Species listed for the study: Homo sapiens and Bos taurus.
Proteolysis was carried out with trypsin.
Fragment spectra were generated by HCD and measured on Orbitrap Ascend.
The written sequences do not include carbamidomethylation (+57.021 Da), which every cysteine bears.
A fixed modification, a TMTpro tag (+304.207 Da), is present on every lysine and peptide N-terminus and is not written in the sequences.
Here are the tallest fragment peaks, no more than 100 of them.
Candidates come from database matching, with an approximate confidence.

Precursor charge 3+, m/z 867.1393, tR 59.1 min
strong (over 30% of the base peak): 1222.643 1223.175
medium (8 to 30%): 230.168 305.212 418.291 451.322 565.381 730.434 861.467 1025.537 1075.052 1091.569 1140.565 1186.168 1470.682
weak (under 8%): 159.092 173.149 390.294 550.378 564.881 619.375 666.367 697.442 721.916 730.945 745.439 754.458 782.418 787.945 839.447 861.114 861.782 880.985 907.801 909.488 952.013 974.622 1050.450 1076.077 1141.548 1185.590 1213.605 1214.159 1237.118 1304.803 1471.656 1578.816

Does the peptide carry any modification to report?
No, none to report.

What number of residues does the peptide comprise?
Length: 14 residues.

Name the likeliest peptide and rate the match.
ISNYGWDQSDKFVK 0.99

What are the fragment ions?
y1 451.322, y2 550.378, y3 697.442, y4 2+ 565.381, y7 2+ 730.434, y8 2+ 787.945, y9 2+ 880.985, y10 2+ 909.488, y13 2+ 1091.569, b1 418.291, b3 619.375, b4 782.418, b5 839.447, b6 1025.537, b7 1140.565, b10 1470.682, b11 2+ 952.013, b13 2+ 1075.052, y7-NH3 2+ 721.916, a1 390.294, parent-NH3 3+ 861.467, immonium W 159.092, whole tag 305.212

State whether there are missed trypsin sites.
1; cleavage was missed after K11.

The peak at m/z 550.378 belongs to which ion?
m/z 550.378 is due to y2, that is, the last 2 residues (VK), charge 1+.